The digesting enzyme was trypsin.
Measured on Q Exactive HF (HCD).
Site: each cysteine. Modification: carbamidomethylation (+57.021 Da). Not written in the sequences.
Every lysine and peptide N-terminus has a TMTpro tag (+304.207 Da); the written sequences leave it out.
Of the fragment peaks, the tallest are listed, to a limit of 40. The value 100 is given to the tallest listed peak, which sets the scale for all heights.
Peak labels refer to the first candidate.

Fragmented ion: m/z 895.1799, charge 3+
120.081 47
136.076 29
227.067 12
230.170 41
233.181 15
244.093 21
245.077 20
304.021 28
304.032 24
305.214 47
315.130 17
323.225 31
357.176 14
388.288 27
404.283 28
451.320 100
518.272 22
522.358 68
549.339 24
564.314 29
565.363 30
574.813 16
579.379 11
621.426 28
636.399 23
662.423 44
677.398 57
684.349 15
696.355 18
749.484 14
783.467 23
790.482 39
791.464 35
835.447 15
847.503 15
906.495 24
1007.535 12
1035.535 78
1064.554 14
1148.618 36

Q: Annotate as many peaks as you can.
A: y1 451.320, y2 565.363, y3 636.399, y4 783.467, b2 549.339, b3 662.423, b4 791.464, b5 906.495, b6 1035.535, b7 1148.618, a6 1007.535, internal QDA 315.130, internal LQD 357.176, imm. F 120.081, whole tag 305.214

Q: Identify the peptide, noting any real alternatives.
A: MLLEDELQDAVLLLFANK
ID confidence: confident, 99%

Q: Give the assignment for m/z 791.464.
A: The peak at m/z 791.464 is the ion b4, which here means the first 4 residues (MLLE), charge 1+.

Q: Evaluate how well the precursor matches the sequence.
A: Calculated m/z 895.1794 implies an error of +0.6 ppm.

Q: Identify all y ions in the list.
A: y1, y2, y3 and y4.

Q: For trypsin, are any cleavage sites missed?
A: None.